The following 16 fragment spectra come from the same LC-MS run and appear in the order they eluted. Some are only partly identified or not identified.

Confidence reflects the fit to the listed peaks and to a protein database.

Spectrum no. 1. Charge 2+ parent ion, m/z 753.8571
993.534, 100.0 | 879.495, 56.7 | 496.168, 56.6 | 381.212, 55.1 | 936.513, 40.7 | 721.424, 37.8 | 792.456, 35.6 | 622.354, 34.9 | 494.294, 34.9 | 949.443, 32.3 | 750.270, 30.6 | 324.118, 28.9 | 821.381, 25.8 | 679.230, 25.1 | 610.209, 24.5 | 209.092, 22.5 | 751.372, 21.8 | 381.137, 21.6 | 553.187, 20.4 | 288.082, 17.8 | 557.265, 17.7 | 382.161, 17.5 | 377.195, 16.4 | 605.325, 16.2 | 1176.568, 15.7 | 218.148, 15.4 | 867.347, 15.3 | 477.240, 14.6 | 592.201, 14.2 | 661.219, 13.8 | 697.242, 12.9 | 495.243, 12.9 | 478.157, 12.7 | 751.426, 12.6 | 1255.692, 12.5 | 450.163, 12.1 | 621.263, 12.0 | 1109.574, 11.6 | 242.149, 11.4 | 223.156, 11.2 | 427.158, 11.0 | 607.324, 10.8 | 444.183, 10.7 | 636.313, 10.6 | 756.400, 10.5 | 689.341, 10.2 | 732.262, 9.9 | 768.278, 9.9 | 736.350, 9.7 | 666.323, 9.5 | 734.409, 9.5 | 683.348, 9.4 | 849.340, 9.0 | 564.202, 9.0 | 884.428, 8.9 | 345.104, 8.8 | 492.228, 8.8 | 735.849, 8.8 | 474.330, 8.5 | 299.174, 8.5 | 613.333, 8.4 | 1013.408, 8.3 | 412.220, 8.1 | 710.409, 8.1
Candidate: EPDGDGGSAVQLYAK
How sure: 99%
Formula: C64H99N17O25
Ion assignments:
y2+	218.148
y3+	381.212
y4+	494.294
y5+	622.354
y6+	721.424
y7+	792.456
y8+	879.495
y9+	936.513
y10+	993.534
y14++	689.341
b11+	1013.408
y5-NH3+	605.325
b2-H2O+	209.092
b3-H2O+	324.118
b4-H2O+	381.137
b5-H2O+	496.168
b6-H2O+	553.187
b7-H2O+	610.209
b8-H2O+	697.242
b9-H2O+	768.278
b10-H2O+	867.347
int QL	242.149
int DGD	288.082
int DGDG	345.104
Probable second peptide in the scan: SNQNIQTVEDMAR, charge 2, m/z 753.35; its peaks: y3+ 377.195, b4+ 444.183, b5+ 557.265, y5+ 621.263, y7+ 821.381, y8+ 949.443, y10+ 1176.568

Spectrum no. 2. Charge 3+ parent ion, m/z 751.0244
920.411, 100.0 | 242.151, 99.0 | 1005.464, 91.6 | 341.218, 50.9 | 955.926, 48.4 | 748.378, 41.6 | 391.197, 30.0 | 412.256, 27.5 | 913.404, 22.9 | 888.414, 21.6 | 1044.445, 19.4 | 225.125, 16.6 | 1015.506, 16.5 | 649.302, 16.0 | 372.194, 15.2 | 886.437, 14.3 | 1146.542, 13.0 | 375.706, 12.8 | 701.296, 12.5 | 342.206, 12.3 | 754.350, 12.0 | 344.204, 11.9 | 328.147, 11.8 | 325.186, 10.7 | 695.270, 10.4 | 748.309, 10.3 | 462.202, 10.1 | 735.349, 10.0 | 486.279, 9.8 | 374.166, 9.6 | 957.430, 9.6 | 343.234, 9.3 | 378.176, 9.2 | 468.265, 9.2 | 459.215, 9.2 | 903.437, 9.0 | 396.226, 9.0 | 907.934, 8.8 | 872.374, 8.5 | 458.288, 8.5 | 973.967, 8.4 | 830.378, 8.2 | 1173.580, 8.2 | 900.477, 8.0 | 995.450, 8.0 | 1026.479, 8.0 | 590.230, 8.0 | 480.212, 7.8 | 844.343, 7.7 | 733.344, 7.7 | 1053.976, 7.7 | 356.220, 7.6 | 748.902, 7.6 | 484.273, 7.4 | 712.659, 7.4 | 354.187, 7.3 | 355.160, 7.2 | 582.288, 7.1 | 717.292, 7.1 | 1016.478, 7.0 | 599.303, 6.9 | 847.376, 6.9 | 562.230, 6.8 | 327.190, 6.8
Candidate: LQVAPYNTFYSHLEEHM[Oxidation]R
How sure: 90%
Formula: C101H147N27O30S
Ion assignments:
y3+	459.215
y5+	717.292
y6+	830.378
y11++	733.344
y14++	920.411
y15++	955.926
y16++	1005.464
b2+	242.151
b3+	341.218
b4+	412.256
b2-NH3+	225.125
b15-NH3++	888.414
int QVAP	396.226

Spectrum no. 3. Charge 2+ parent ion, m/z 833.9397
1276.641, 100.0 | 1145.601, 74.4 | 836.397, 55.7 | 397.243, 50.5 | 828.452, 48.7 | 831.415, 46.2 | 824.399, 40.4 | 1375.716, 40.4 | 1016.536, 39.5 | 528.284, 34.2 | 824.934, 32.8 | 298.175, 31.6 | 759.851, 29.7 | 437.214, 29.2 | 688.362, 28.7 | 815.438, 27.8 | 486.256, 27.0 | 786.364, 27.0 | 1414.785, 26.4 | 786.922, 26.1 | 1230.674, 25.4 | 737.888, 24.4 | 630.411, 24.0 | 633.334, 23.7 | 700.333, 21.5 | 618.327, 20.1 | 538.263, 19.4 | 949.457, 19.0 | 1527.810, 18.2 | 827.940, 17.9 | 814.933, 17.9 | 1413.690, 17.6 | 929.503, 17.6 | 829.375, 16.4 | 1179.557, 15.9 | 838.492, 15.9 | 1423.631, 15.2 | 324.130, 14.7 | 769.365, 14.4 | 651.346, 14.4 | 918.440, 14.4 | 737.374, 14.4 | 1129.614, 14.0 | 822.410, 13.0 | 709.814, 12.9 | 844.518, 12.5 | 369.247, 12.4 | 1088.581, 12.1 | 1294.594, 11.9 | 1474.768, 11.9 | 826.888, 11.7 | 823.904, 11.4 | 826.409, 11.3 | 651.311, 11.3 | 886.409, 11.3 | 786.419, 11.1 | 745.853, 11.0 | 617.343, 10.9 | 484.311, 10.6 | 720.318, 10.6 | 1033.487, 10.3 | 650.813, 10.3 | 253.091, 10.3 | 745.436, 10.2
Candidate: HDALTLSTPQVLESR
How sure: 99%
Formula: C71H119N21O25
Ion assignments:
y7+	828.452
y8+	929.503
y9+	1016.536
y10+	1129.614
y11+	1230.674
y13+	1414.785
b2+	253.091
b3+	324.130
b4+	437.214
b5+	538.263
b6+	651.346
b6-H2O+	633.334
b11-H2O+	1145.601
b14-H2O+	1474.768
b14-H2O++	737.888
p-H2O++	824.934

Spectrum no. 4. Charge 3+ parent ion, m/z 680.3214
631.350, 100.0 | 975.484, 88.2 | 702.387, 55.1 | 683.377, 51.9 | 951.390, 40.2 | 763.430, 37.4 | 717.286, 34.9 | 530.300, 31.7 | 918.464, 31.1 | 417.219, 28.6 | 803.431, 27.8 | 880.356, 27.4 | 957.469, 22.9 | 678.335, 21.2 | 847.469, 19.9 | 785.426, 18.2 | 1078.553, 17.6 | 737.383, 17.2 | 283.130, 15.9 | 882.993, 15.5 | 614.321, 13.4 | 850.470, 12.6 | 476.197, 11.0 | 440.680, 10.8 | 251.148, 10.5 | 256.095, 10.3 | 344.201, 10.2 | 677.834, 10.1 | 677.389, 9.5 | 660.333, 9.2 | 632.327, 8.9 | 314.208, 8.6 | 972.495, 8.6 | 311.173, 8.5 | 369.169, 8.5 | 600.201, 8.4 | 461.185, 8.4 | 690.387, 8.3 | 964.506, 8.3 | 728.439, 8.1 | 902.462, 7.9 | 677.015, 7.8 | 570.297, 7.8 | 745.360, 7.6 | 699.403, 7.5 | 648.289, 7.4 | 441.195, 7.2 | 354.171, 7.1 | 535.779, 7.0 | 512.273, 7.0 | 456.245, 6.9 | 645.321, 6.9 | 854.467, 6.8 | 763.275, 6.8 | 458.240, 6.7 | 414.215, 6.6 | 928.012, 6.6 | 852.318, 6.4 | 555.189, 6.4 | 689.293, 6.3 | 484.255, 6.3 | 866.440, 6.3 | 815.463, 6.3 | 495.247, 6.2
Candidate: VEGC[Carbamidomethyl]DGVYALGDTATINQR
How sure: 99%
Formula: C84H135N25O32S
Ion assignments:
y3+	417.219
y4+	530.300
y5+	631.350
y6+	702.387
y7+	803.431
y8+	918.464
y9+	975.484
b7+	717.286
b8+	880.356
b9+	951.390
y5-NH3+	614.321
y7-H2O+	785.426
y9-H2O+	957.469
y10-H2O++	535.779
b6-H2O+	600.201
a7+	689.293

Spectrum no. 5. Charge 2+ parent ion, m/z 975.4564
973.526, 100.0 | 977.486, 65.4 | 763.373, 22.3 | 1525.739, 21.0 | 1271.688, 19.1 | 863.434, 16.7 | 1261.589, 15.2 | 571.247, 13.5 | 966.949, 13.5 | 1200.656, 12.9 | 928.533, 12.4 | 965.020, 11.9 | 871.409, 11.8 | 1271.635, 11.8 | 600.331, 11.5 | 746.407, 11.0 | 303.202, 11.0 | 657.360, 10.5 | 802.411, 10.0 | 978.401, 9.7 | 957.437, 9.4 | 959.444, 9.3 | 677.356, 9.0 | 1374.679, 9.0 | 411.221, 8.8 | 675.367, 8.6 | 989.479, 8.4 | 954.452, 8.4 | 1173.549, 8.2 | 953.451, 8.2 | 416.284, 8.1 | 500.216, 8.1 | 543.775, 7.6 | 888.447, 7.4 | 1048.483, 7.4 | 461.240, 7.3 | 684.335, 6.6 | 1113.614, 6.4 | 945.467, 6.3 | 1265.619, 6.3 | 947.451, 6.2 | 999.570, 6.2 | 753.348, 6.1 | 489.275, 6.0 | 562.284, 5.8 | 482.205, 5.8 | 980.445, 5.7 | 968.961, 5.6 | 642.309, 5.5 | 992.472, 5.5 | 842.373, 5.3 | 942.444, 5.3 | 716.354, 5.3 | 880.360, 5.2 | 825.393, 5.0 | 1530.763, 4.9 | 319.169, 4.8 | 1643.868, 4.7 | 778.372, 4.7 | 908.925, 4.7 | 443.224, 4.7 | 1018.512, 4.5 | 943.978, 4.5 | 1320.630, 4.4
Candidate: NWNYTAFVEAIHNGEGK
How sure: 60%
Ion assignments:
y9+	954.452
y12+	1271.635
y15++	825.393
b7-NH3+	880.360
p-NH3++	966.949

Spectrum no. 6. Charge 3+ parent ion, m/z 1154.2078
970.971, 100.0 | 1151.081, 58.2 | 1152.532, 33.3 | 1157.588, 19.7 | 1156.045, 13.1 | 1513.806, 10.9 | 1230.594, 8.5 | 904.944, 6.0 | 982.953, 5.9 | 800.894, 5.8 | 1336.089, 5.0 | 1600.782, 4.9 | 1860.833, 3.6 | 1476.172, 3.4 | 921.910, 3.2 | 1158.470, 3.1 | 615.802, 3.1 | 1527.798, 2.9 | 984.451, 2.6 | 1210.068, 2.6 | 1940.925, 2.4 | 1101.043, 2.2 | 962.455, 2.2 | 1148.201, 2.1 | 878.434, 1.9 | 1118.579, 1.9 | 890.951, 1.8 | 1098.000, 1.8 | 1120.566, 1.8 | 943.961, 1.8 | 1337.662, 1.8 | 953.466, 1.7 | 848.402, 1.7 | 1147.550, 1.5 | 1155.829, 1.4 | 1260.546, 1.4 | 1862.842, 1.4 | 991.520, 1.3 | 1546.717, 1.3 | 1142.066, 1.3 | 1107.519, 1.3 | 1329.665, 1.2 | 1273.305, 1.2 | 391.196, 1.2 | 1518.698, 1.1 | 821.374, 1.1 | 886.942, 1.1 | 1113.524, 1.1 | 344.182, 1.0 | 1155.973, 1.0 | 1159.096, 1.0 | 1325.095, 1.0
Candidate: NQDASQLDMGTVNTVNTAPSSVPQVDEASLESR
How sure: 60%
Ion assignments:
y3+	391.196
y11+	1230.594
y11++	615.802
y12+	1329.665
y15+	1600.782
y15++	800.894
y17++	886.942
y18++	943.961
y21++	1101.043
b12+	1260.546
b18+	1860.833
y17-NH3++	878.434
y22-NH3++	1142.066
p-H2O+++	1148.201

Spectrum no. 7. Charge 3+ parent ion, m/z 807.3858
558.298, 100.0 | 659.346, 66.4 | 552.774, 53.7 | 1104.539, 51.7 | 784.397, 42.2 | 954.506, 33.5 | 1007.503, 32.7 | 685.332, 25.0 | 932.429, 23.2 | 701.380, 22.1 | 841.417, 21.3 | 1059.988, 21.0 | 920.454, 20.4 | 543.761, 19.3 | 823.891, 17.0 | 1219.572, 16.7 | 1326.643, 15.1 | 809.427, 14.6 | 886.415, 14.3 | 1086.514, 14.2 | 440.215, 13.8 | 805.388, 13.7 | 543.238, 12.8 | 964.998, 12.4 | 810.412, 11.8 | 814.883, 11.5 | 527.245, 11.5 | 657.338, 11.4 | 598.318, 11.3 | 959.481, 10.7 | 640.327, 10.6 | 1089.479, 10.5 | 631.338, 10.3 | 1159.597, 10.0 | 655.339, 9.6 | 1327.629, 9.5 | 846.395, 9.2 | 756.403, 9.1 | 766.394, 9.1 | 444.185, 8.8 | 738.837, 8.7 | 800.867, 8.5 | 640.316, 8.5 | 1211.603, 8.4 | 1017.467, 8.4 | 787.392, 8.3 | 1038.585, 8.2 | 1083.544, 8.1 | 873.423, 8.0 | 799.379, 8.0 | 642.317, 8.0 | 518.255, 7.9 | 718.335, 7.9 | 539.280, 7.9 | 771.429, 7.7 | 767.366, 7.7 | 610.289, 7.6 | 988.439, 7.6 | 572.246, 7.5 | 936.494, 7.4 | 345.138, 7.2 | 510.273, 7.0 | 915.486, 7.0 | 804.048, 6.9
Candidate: TTVPSAPGAM[Oxidation]MTTDQGNLLDDLR
How sure: 30%
Competing matches: TTVPSAPGAMM[Oxidation]TTDQGNLLDDLR [30%]
The site of the modification is ambiguous.
Ion assignments, assuming the first:
y4+	518.255
y5+	631.338
y8+	915.486
y17++	932.429
y20++	1059.988
b6-H2O+	539.280

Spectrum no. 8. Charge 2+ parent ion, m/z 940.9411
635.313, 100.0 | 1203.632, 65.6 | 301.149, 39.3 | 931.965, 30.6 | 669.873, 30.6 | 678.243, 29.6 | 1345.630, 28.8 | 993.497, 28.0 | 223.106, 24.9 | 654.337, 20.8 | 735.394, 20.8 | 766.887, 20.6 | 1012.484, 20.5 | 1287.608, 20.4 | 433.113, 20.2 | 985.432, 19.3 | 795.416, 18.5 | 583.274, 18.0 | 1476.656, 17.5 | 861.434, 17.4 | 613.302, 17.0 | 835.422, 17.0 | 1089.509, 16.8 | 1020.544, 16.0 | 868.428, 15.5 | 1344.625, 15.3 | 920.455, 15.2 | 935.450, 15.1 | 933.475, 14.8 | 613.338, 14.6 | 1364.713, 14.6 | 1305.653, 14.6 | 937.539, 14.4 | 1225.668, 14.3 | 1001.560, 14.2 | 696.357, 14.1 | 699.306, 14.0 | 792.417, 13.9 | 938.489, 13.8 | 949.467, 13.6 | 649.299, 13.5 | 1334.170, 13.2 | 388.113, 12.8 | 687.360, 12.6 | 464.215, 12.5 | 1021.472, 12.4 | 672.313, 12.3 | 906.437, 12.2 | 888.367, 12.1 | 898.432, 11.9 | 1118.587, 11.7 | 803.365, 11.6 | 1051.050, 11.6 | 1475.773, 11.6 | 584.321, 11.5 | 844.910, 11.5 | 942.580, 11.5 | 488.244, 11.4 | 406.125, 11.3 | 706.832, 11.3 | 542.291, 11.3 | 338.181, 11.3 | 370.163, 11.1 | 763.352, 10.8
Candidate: M[Oxidation]EESGQPIDFNTLLDR
How sure: 60%
Ion assignments:
y8+	993.497
y10+	1203.632
y13+	1475.773
b3+	406.125
b6+	678.243
b8+	888.367
y7-NH3+	861.434
y8-H2O++	488.244
b3-H2O+	388.113

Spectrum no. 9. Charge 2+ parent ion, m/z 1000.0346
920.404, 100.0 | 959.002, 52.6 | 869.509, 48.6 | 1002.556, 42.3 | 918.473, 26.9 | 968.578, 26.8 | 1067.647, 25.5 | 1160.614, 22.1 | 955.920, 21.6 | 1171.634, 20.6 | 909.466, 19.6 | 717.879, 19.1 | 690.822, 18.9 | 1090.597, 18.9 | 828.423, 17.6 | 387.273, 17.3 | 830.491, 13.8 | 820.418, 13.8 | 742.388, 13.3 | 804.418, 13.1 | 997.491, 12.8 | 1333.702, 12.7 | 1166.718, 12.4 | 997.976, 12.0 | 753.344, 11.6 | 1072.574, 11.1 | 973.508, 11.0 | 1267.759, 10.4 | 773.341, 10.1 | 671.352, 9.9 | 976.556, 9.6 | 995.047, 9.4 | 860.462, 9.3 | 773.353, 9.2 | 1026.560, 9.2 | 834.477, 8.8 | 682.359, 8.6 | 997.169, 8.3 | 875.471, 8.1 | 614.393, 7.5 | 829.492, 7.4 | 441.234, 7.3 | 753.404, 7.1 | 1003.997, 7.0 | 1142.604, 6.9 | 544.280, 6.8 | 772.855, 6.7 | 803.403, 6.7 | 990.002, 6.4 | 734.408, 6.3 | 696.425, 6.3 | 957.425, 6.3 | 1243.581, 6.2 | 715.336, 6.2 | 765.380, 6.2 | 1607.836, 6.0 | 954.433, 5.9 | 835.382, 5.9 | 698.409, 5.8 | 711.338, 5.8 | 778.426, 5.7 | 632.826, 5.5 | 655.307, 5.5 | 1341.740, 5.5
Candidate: MLLDAGGGIVVTNDGNAILR
How sure: 90%
Formula: C85H147N25O28S
Ion assignments:
y9+	973.508
y10+	1072.574
y11+	1171.634
y13+	1341.740
b5+	544.280
b8+	715.336
b9+	828.423
b11+	1026.560
b10-H2O+	909.466

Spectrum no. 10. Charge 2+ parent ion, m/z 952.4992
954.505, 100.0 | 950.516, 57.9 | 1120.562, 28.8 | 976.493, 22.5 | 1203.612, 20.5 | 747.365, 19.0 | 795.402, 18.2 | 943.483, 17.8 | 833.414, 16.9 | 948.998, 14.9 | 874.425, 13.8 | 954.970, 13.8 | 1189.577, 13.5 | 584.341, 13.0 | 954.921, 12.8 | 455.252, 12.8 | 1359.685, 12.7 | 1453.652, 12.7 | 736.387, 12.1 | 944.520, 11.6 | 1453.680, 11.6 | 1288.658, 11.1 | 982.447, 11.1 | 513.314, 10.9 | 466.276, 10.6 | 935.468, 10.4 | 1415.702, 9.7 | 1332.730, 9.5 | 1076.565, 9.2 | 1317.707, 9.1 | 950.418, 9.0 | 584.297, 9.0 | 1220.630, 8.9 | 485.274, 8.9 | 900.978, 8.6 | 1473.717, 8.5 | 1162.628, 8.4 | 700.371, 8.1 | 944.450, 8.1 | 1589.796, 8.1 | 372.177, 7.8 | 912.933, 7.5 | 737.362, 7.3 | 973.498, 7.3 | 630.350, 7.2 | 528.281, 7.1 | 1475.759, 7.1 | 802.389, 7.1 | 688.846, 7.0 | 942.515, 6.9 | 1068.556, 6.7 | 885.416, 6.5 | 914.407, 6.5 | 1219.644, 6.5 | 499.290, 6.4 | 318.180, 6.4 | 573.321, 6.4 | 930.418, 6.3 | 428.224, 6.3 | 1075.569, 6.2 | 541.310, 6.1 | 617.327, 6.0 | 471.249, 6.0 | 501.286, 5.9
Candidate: FIGLNAVADAVEYLHSGK
How sure: 90%
Formula: C87H134N22O26
Ion assignments:
y4+	428.224
y5+	541.310
y7+	833.414
y11+	1189.577
y12+	1288.658
y13+	1359.685
y14+	1473.717
y14++	737.362
b3+	318.180
b5-NH3+	528.281
b10-H2O+	954.505
p-H2O++	943.483
Probable second peptide in the scan: ENAPC[Carbamidomethyl]IVFVDEIDAVGR, charge 2, m/z 952.47; its peaks: y8+ 874.425, y9+ 973.498, y10+ 1120.562, y14+ 1589.796

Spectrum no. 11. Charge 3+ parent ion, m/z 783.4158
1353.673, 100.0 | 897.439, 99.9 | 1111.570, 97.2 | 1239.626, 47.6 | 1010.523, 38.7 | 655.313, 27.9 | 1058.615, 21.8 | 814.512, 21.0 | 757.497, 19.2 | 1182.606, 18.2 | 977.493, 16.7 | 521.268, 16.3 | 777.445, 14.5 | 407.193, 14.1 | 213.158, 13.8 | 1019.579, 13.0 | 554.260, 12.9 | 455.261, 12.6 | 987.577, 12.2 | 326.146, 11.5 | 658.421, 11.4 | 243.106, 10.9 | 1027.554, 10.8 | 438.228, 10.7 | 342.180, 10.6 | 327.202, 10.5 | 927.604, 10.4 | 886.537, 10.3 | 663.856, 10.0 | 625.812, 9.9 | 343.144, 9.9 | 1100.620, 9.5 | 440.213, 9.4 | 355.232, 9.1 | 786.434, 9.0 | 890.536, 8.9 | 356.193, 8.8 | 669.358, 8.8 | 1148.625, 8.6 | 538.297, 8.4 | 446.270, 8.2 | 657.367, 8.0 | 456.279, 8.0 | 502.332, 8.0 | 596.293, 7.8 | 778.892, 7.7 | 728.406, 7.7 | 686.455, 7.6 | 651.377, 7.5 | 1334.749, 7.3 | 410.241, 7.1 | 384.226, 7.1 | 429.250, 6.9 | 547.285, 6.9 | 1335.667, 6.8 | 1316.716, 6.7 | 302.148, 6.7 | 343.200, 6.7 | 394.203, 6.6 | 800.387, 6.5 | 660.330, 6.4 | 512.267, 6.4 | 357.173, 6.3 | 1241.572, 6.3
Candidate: SYVPNMISGASQADIGVLVISAR
How sure: 60%
Ion assignments:
y4+	446.270
y6+	658.421
y7+	757.497
y8+	814.512
y9+	927.604
y4-NH3+	429.250

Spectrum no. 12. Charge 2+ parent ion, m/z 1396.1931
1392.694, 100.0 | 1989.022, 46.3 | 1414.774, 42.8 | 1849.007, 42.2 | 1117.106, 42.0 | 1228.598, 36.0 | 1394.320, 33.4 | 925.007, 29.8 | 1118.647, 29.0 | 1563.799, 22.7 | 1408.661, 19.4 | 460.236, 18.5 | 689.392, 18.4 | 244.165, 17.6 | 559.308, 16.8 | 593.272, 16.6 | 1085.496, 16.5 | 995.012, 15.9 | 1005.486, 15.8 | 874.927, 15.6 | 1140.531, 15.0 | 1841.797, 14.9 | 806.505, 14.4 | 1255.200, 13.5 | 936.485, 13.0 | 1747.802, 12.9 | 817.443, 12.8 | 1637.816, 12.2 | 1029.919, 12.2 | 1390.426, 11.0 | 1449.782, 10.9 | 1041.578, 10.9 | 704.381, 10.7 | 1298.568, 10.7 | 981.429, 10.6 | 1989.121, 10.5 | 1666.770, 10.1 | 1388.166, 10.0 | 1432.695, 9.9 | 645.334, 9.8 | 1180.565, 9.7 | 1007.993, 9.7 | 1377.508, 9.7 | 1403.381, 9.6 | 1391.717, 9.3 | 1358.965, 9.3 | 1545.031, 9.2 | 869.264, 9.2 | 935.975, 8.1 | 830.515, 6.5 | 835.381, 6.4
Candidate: FLLDTVQTM[Oxidation]YPSLQEYSSIVTDPK
How sure: 90%
Formula: C126H195N27O42S
Ion assignments:
y2+	244.165
y4+	460.236
y5+	559.308
y14+	1563.799
b6+	689.392
b7+	817.443
b10+	1228.598

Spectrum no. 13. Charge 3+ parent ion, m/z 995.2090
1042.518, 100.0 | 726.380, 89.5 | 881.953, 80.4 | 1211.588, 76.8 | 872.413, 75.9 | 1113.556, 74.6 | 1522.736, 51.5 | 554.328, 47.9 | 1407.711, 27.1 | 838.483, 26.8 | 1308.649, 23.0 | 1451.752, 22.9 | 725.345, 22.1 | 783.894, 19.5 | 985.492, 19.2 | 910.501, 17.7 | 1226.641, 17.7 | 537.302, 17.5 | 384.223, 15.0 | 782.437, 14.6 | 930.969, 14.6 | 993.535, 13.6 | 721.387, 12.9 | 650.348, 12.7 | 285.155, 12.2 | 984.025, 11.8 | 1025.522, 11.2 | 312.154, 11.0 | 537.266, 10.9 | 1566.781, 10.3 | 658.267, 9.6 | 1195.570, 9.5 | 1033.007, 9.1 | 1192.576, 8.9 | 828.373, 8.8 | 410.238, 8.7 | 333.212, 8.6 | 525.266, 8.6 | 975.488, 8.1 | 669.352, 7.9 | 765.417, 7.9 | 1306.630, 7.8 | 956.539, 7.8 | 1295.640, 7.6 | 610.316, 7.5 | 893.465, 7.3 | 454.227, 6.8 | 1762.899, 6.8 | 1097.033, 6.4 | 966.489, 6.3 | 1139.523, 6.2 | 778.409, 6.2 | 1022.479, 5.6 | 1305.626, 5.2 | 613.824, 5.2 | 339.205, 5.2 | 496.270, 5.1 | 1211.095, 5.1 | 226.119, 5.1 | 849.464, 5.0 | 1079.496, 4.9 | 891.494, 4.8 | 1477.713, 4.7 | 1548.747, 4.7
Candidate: HLDISNNNISSLPPELGLLEPTLEVLR
How sure: 60%
Ion assignments:
y8+	956.539
y15++	838.483
b11+	1195.570
b12+	1308.649

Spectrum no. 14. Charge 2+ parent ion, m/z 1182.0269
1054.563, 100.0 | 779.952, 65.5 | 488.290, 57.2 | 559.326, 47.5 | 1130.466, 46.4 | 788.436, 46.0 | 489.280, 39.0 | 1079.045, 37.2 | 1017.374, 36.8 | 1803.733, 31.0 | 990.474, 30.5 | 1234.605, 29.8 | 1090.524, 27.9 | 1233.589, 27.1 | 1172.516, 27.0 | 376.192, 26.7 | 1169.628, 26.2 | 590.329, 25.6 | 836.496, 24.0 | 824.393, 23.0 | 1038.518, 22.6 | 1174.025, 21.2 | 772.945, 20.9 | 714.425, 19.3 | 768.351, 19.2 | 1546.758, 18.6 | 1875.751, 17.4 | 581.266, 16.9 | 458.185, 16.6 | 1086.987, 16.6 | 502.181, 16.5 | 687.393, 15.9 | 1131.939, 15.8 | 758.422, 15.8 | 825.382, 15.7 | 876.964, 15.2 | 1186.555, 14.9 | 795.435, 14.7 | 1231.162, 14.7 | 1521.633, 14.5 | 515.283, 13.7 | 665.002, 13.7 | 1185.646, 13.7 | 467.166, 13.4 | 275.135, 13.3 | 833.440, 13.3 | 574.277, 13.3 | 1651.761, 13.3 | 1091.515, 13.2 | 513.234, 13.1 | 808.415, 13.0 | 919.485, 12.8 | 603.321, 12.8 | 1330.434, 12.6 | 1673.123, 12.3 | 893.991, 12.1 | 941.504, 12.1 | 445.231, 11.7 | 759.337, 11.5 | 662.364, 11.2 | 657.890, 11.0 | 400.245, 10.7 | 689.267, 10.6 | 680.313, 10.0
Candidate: DQEEWEEAINEAMTQAPLMK
How sure: 90%
Formula: C100H155N25O37S2
Ion assignments:
y4+	488.290
y5+	559.326
y6+	687.393
y7+	788.436
y8+	919.485
y11+	1233.589
y14+	1546.758
b4+	502.181
b8+	1017.374
b9+	1130.466
b16+	1875.751

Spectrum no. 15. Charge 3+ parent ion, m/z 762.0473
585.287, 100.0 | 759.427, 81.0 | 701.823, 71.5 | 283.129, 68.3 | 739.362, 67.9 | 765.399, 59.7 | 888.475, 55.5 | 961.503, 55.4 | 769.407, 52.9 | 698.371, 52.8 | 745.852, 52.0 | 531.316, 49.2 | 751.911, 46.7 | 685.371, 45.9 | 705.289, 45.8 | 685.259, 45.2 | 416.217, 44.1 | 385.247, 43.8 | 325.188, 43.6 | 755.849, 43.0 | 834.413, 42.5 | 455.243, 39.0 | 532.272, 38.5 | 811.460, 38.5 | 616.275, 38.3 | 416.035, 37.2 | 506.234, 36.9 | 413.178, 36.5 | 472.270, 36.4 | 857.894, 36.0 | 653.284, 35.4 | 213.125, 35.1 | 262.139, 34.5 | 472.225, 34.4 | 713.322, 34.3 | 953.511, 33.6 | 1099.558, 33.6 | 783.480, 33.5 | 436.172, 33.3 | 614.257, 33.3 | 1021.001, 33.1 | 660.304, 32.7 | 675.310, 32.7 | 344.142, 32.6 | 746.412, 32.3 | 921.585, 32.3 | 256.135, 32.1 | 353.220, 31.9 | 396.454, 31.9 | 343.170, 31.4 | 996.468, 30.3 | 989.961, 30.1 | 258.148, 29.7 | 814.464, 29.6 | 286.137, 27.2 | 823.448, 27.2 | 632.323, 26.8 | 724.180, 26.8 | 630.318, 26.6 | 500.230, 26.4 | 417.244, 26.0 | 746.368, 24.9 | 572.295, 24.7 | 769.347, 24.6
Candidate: EGEGVLLLAPWEEYFMSSVK
How sure: 90%
Formula: C106H158N22O32S
Ion assignments:
y10++	653.284
y11++	701.823
b6+	585.287
b7+	698.371
b8+	811.460

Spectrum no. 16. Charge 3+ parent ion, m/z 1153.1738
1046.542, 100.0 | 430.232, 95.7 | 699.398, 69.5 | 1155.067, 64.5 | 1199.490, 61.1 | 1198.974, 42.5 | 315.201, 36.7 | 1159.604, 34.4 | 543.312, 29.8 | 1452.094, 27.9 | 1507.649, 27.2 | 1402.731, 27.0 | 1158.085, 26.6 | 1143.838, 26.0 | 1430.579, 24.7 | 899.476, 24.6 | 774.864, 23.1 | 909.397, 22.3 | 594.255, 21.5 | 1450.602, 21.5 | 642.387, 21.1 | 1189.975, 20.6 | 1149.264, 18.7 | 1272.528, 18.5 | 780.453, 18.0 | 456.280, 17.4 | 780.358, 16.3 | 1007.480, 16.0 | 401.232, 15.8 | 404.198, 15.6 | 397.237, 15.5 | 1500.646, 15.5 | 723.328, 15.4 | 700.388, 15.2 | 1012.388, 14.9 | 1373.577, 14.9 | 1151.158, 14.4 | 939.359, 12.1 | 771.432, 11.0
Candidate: IMFSDWENGYNAM[Oxidation]TDTYENLFEAGVIDPAK
How sure: 70%
Competing matches: IM[Oxidation]FSDWENGYNAMTDTYENLFEAGVIDPAK [15%]
The site of the modification is ambiguous.
Ion assignments, assuming the first:
y3+	315.201
y4+	430.232
y5+	543.312
y6+	642.387
y7+	699.398
y9+	899.476
y10+	1046.542
y13+	1402.731
b5+	594.255
b7+	909.397

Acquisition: Biological source: Arabidopsis thaliana. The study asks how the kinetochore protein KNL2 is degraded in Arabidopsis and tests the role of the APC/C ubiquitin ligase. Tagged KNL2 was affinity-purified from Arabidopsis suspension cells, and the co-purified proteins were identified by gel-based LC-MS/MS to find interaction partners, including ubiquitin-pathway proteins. Conditions of this sample: extract: IgG bead affinity purification, in-gel tryptic digest. The protease here was trypsin. Spectra were acquired on maXis.